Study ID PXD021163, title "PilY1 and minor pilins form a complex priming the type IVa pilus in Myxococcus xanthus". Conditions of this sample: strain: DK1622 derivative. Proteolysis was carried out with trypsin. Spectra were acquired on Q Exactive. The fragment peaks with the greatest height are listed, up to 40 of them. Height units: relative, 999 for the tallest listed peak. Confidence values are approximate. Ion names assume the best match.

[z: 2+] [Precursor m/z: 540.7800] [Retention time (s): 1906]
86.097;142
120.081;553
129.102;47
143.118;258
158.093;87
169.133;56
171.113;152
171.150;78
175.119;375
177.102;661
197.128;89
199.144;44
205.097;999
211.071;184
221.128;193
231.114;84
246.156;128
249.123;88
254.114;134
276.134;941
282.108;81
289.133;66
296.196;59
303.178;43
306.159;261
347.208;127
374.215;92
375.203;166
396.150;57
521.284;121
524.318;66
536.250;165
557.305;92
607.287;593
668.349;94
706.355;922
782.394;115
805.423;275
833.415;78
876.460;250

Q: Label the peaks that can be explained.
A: y_1 +R = 175.119, y_2 +M = 306.159, y_4 +TE = 536.250, y_5 +A = 607.287, y_6 +V = 706.355, y_7 +V = 805.423, y_8 +A = 876.460, b_2 +GF = 205.097, b_3 +A = 276.134, b_4 +V = 375.203, y_1-17 = 158.093, y_2-17 = 289.133, a_2 = 177.102, a_4 = 347.208, internal AV-28 = 143.118, internal AV = 171.113, internal VV-28 = 171.150, internal VV = 199.144, imm F = 120.081

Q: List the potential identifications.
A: GFAVVATEMR
Reliability: high

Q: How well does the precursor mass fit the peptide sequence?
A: The error is +1.9 ppm relative to the theoretical m/z of 540.7790.

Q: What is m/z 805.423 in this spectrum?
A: m/z 805.423 is identified as y_7, representing the last 7 residues (VVATEMR), charge 1+.

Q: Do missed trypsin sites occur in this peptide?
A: None were missed.

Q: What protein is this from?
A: Methyl accepting chemotaxis protein (mcp, Q1D8X3), residues 402 to 411 (not unique: other genes encoding it, 1).